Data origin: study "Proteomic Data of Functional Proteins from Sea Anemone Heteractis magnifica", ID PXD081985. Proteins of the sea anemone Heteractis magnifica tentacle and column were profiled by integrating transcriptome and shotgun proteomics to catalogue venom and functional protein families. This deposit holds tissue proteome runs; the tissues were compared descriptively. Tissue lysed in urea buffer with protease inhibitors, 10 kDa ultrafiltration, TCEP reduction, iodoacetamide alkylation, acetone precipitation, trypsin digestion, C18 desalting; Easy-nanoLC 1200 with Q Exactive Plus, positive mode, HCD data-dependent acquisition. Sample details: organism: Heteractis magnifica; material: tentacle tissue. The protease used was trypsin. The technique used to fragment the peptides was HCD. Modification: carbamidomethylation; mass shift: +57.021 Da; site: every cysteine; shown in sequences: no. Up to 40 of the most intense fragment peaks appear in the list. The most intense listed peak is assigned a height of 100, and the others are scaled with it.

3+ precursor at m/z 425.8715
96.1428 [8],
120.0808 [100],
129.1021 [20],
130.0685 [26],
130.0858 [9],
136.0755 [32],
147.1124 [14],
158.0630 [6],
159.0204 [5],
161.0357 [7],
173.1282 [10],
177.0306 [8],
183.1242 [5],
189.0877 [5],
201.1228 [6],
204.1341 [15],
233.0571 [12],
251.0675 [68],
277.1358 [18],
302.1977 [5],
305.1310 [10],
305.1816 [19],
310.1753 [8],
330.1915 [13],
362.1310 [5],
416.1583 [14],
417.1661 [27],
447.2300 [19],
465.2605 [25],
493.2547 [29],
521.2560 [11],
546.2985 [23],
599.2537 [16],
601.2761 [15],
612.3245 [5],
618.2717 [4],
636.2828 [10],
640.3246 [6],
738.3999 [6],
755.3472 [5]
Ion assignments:
- 147.1124: y1
- 204.1341: y2
- 305.1816: y3
- 521.2560: y5
- 636.2828: y6
- 183.1242: b1
- 330.1915: b2
- 493.2547: b3
- 640.3246: b4
- 755.3472: b5
- 129.1021: y1-18
- 130.0858: y1-17
- 618.2717: y6-18
- 302.1977: a2
- 465.2605: a3
- 612.3245: a4
- 120.0808: F immonium
- 136.0755: Y immonium
Potential peptides: {"[Delta:H(2)C(2)]-RFYFDSETGK": 0.85}
Modified residues: an acetaldehyde adduct on the N-terminus
Precursor error: -0.4 ppm
Explained intensity: 51%
Bonds covered: 8 of 9
Observed mass: 1274.593 Da
Order not shown by the fragments: S6-E7